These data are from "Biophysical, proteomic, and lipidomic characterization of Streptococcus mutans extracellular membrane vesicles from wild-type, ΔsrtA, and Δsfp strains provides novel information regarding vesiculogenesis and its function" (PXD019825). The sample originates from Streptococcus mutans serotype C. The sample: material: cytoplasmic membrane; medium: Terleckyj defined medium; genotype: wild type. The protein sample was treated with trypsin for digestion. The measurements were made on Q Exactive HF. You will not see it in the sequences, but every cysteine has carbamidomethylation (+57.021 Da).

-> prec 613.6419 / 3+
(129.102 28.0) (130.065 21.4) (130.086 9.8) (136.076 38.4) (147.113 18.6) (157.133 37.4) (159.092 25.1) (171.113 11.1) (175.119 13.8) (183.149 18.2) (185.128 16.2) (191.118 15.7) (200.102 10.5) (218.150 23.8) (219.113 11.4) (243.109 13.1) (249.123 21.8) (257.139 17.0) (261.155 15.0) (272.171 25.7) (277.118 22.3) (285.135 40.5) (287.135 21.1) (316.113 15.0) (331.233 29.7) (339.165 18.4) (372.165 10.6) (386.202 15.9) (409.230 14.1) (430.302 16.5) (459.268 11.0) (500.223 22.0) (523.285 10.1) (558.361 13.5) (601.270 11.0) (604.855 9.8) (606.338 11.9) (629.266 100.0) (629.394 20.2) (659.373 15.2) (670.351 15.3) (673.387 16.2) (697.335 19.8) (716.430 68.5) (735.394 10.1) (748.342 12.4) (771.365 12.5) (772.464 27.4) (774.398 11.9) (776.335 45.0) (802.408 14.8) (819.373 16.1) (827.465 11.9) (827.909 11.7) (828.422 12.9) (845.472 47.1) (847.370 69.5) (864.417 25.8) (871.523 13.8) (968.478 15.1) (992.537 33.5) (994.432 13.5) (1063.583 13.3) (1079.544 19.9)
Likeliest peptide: HFSQEFAFESAQVLAK (99%)
PTMs: none | Formula: C85H123N21O25 | Monoisotopic mass: 1837.8999 Da | Mass error: +2.2 ppm | Matched intensity: 61% | Cleavages seen: 14 of 15 | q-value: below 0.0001 | Species: Streptococcus mutans | Residues whose order the peaks leave open: H1-F2
Identified fragments: 129.10 = y1-H2O | 130.09 = y1-NH3 | 147.11 = y1 | 191.12 = internal FA-CO | 200.10 = internal AQ | 218.15 = y2 | 219.11 = internal FA | 249.12 = internal EF-CO | 257.14 = a2 | 277.12 = internal EF | 285.14 = b2 | 287.14 = internal SAQ | 331.23 = y3 | 372.17 = b3 | 386.20 = internal SAQV | 430.30 = y4 | 500.22 = b4 | 523.29 = y10-H2O++ | 558.36 = y5 | 601.27 = a5 | 629.27 = b5 | 629.39 = y6 | 670.35 = y12++ | 716.43 = y7 | 748.34 = a6 | 776.34 = b6 | 819.37 = a7 | 827.47 = y8-H2O | 845.47 = y8 | 847.37 = b7 | 992.54 = y9 | 994.43 = b8 | 1063.58 = y10
Likely interfering peptide: AIIDEAFSKEEFAAAAR (3+), giving 175.12 = y1 | 185.13 = b2 | 459.27 = y5 | 606.34 = y6 | 864.42 = y8 | 1079.54 = y10